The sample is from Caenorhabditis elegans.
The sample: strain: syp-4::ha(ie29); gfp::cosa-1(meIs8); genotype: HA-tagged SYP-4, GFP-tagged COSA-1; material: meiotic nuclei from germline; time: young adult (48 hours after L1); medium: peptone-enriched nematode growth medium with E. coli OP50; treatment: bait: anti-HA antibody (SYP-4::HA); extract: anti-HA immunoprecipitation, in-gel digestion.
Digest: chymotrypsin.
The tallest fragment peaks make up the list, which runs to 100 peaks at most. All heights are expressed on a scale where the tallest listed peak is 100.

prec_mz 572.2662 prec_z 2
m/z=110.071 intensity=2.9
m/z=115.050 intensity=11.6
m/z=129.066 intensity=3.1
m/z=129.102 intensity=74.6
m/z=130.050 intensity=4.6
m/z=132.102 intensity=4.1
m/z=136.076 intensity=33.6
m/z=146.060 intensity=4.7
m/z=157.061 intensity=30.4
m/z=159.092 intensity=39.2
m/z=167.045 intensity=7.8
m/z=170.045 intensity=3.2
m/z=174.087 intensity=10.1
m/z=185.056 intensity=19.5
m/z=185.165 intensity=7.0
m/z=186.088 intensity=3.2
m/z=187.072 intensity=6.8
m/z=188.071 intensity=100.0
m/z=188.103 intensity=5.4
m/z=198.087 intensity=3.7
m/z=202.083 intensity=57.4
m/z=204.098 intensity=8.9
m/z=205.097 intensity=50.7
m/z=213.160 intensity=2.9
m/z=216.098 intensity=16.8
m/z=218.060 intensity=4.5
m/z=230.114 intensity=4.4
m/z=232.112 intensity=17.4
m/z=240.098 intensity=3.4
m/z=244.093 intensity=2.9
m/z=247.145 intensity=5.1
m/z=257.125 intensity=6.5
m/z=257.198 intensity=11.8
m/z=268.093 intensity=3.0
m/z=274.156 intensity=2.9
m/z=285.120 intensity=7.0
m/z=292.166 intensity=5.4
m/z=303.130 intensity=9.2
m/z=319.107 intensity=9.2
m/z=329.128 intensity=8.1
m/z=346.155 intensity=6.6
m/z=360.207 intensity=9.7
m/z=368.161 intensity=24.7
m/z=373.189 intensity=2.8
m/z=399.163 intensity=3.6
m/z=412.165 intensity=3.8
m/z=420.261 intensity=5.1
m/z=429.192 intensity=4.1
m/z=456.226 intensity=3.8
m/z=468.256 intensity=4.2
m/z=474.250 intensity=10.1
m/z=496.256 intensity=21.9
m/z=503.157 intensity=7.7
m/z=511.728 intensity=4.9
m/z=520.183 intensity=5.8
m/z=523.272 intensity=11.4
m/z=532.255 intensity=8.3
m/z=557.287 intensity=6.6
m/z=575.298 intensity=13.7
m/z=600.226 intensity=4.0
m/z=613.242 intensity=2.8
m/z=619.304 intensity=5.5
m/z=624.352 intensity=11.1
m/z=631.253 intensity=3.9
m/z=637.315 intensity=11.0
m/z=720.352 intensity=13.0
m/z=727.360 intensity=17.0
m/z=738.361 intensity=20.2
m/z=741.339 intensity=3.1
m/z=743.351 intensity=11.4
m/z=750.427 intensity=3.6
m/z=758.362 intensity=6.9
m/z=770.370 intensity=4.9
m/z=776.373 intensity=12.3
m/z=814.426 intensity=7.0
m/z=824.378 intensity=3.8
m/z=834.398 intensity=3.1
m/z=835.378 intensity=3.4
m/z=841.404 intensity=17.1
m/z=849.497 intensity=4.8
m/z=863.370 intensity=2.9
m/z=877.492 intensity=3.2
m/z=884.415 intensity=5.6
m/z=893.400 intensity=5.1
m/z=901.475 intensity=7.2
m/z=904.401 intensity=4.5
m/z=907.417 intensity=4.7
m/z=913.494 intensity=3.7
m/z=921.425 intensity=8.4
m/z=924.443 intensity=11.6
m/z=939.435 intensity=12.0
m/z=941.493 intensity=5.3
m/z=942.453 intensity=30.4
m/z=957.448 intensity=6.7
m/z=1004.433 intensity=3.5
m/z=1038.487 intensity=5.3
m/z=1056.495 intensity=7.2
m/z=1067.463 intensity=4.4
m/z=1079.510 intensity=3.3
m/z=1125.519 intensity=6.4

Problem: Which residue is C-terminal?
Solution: W = tryptophan.

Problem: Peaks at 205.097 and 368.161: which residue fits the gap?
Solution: The gap comes to 163.064. The residue that fits is tyrosine (Y), residue mass 163.063.

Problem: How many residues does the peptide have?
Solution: The peptide has 9 residues.

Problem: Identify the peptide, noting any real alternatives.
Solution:
#1 SNTNCKKYW (prob. 99%)

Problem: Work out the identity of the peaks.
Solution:
ion	m/z
y1 +W	205.097
y2 +Y	368.161
y3 +K	496.256
y4 +K	624.352
y5 +C	727.360
y6 +N	841.404
y7 +T	942.453
y8 +N	1056.495
b2 +SN	202.083
b3 +T	303.130
b5 +NC	520.183
b7 +KK	776.373
b8 +Y	939.435
y6-NH3	824.378
y7-H2O	924.443
y8-H2O	1038.487
b2-NH3	185.056
b3-H2O	285.120
b4-H2O	399.163
b5-NH3	503.157
b6-NH3	631.253
b7-H2O	758.362
b8-H2O	921.425
a2	174.087
internal NT-CO	188.103
internal NT-H2O	198.087
internal NT	216.098
internal NC	218.060
internal CK	232.112
internal KK	257.198
internal KY	292.166
internal TNC	319.107
internal NCK	346.155
internal CKK	360.207
internal KKY	420.261
internal NCKK	474.250
internal CKKY	523.272
imm Y	136.076
imm W	159.092

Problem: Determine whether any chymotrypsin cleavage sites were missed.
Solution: Missed cleavages: 1; C-terminal to Y8.

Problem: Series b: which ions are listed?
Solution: b2, b3, b5, b7 and b8.

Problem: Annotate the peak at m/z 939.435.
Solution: m/z 939.435 is b8: the first 8 residues (SNTNCKKY), charge 1+.